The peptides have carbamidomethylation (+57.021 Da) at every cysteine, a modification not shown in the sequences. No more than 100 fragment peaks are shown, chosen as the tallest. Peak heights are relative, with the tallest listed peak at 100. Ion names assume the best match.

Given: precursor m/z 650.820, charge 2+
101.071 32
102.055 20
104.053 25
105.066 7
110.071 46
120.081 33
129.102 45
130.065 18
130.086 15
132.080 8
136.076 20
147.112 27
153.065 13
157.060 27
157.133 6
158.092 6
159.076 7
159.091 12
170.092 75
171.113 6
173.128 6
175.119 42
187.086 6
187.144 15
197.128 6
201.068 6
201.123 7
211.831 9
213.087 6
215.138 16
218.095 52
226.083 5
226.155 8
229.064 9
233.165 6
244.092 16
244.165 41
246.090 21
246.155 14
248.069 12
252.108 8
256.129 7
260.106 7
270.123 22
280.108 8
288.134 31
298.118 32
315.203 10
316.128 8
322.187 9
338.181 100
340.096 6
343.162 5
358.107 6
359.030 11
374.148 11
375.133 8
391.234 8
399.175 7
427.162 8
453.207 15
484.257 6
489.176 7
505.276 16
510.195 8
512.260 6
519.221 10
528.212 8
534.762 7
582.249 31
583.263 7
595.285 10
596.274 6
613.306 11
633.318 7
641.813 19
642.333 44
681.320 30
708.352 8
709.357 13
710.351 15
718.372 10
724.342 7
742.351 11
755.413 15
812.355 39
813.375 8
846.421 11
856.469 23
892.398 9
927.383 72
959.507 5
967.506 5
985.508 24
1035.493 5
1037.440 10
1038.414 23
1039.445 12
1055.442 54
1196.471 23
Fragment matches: 102.06 = a1, 110.07 = imm H, 120.08 = imm F, 129.10 = y1-H2O, 130.09 = y1-NH3, 147.11 = y1, 159.09 = imm W, 226.16 = y2-H2O, 244.17 = y2, 288.13 = a2, 298.12 = b2-H2O, 316.13 = b2, 391.23 = y3, 399.18 = internal HNF, 427.16 = b3-H2O, 484.26 = y8-H2O^2+, 505.28 = y4, 512.26 = internal LHNF, 528.21 = b4-H2O, 641.81 = precursor-H2O^2+, 642.33 = y5, 755.41 = y6, 856.47 = y7, 892.40 = b7-H2O, 967.51 = y8-H2O, 985.51 = y8
Possible sequences: {"EWETLHNFPK": "99%"}
Elemental formula: C61H85N15O17; Explained intensity: 30%
Probable second peptide in the scan: NMQDMVEDYR (2+, m/z 650.77): 175.12 = y1, 246.09 = b2, 338.18 = y2, 374.15 = b3, 453.21 = y3, 489.18 = b4, 582.25 = y4, 681.32 = y5, 812.36 = y6, 927.38 = y7, 1055.44 = y8

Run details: The study's record names Mus musculus and Rattus norvegicus. The sample: material: brain membrane fraction; treatment: none (input membranes); method: Q Exactive HF-X, HCD top25. The digesting enzyme was trypsin. Fragmentation by HCD.